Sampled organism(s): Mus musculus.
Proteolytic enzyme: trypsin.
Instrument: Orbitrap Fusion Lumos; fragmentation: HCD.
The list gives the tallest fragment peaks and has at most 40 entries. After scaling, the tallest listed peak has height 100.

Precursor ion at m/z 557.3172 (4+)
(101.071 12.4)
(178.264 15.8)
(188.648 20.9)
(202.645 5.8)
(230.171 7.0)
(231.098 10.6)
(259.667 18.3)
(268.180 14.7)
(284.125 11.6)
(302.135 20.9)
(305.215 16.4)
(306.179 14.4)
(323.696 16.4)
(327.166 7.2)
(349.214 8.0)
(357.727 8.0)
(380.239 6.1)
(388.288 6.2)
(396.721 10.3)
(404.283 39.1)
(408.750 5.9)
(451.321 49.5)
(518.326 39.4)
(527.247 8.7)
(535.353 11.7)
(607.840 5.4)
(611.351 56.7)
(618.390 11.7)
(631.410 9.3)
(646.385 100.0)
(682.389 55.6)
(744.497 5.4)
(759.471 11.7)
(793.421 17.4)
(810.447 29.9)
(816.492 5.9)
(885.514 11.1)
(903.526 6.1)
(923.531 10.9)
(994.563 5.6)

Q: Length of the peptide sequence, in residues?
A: The peptide is 15 residues long.

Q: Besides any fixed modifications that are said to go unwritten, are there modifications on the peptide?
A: The answer is yes: a TMTpro tag on the N-terminus, carbamidomethylation on C14 and a TMTpro tag on K15.

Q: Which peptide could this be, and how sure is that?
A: (tmtpro)-VNQIGSVTEAIQAC(cam)K(tmtpro)
ID confidence: 0.99
Alternatives: none found

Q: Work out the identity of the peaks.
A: 101.07 immonium Q | 231.10 internal-TE | 284.13 internal-TEA-H2O | 302.14 internal-TEA | 305.22 tag ion | 306.18 y2^2 | 404.28 b1 | 451.32 y1 | 518.33 b2 | 611.35 y2 | 618.39 a3 | 646.39 b3 | 682.39 y3 | 759.47 b4 | 793.42 y4-NH3 | 810.45 y4 | 816.49 b5 | 885.51 b6-H2O | 903.53 b6 | 923.53 y5 | 994.56 y6

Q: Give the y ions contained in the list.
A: y1, y2, y3, y4, y5 and y6.

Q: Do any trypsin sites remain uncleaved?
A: No site was missed.